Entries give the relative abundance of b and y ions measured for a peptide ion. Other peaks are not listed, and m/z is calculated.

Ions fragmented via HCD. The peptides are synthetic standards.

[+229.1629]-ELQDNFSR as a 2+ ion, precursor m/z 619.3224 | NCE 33
-----
175.12 <340> y1
262.15 <60> y2
359.21 <310> b1
409.22 <30> y3
472.30 <170> b2
523.26 <999> y4
600.36 <190> b3
638.29 <70> y5
715.38 <769> b4
766.35 <60> y6
829.43 <220> b5
879.43 <160> y7
976.49 <90> b6
1063.53 <90> b7
-----

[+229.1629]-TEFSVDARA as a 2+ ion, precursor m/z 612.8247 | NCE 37
-----
246.16 <290> y2
317.19 <999> y3
331.22 <70> b1
460.26 <110> b2
568.30 <40> b8++
607.33 <70> b3
618.32 <20> y6
694.36 <120> b4
765.39 <40> y7
793.43 <40> b5
894.43 <30> y8
908.46 <340> b6
979.49 <20> b7
-----

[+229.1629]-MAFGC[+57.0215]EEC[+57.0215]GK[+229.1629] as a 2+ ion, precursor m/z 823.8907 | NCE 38
-----
361.21 <999> b1
376.28 <240> y1
432.25 <839> b2
433.30 <340> y2
579.32 <310> b3
593.33 <420> y3
636.34 <170> b4
722.37 <220> y4
796.37 <100> b5
851.41 <110> y5
925.41 <150> b6
1011.44 <80> y6
1054.45 <120> b7
1068.47 <210> y7
1214.48 <50> b8
1215.53 <150> y8
1271.51 <30> b9
1286.57 <130> y9
-----

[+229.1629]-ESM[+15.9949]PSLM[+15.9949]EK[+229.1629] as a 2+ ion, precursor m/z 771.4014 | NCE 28
-----
359.21 <759> b1
376.28 <619> y1
446.24 <310> b2
475.26 <220> y6++
505.32 <270> y2
593.28 <909> b3
652.35 <190> y3
690.33 <110> b4
777.37 <150> b5
890.45 <120> b6
949.52 <999> y6
1166.53 <180> b8
1183.59 <220> y8
-----

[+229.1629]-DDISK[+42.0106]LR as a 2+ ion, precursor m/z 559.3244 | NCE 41
-----
175.12 <999> y1
288.20 <70> y2
345.20 <220> b1
458.31 <30> y3
460.22 <519> b2
573.31 <110> b3
658.42 <150> y5
660.34 <110> b4
773.45 <60> y6
830.45 <30> b5
-----

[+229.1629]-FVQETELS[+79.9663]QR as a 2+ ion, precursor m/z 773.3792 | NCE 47
-----
175.12 <699> y1
303.18 <170> y2
377.24 <999> b1
476.31 <529> b2
604.37 <350> b3
733.41 <270> b4
834.46 <80> b5
963.50 <40> b6
-----